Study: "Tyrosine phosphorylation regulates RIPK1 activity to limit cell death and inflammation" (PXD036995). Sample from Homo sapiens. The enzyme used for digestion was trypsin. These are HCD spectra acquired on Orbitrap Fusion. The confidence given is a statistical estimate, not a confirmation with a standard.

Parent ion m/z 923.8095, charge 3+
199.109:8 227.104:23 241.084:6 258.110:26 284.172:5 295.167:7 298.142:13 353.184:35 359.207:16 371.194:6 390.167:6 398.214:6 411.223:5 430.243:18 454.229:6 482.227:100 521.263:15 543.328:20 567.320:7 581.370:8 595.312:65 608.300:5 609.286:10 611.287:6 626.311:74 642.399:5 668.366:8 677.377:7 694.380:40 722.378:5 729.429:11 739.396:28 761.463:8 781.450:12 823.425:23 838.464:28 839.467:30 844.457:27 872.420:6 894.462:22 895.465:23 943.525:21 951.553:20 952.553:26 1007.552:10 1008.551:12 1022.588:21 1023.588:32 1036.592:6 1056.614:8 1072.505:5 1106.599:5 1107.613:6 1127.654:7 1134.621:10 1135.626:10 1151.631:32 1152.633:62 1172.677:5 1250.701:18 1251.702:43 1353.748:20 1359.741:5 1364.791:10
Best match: EAPGSLLLC[Trioxidation]SAPSAAPEALVDSVIAPSR (confidence 0.40)
Identified fragments: {"y8": 844.457, "y9": 943.525, "y13": 1353.748, "y5": 543.328, "y4": 430.243, "y3": 359.207, "b3": 298.142, "b8": 781.450, "y7": 729.429, "y10": 1056.614, "b7": 668.366, "y11": 1127.654, "y13++": 677.377, "b11-H2O": 1072.505, "y6": 642.399}